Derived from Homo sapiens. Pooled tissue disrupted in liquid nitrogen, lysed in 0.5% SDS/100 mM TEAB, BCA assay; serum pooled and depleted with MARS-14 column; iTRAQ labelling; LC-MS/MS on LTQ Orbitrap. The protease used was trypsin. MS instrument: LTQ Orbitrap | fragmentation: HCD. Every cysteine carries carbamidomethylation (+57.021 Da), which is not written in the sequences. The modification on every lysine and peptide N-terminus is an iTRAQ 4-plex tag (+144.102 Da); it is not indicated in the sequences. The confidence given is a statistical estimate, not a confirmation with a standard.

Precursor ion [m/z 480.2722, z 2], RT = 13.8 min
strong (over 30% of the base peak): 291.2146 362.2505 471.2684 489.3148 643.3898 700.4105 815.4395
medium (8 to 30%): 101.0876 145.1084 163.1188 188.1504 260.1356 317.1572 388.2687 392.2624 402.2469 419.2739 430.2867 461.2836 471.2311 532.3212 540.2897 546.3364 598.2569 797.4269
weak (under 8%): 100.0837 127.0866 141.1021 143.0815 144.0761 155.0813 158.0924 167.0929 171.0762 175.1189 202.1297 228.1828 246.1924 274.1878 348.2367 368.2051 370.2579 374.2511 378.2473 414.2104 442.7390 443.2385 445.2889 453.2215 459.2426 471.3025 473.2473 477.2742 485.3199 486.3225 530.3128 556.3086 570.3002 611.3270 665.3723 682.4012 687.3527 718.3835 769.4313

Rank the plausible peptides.
N[Deamidated]GPGPTK
Est. probability: 0.99
Also possible: none

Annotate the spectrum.
y1 (291.2146), y2 (392.2624), y3 (489.3148), y4 (546.3364), y5 (643.3898), y6 (700.4105), b1 (260.1356), b2 (317.1572), b3 (414.2104), b4 (471.2311), y1-NH3 (274.1878), y2-H2O (374.2511), y3-H2O (471.3025), y6-H2O (682.4012), b4-H2O (453.2215), a4 (443.2385), prec-H2O²⁺ (471.2684), internal-GP-CO (127.0866), internal-GP (155.0813), intact tag (145.1084)

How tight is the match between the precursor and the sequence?
The computed m/z is 480.2736; the error is therefore -3.0 ppm.

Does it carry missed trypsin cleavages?
None.

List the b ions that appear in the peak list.
b1, b2, b3 and b4.

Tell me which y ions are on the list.
y1, y2, y3, y4, y5 and y6.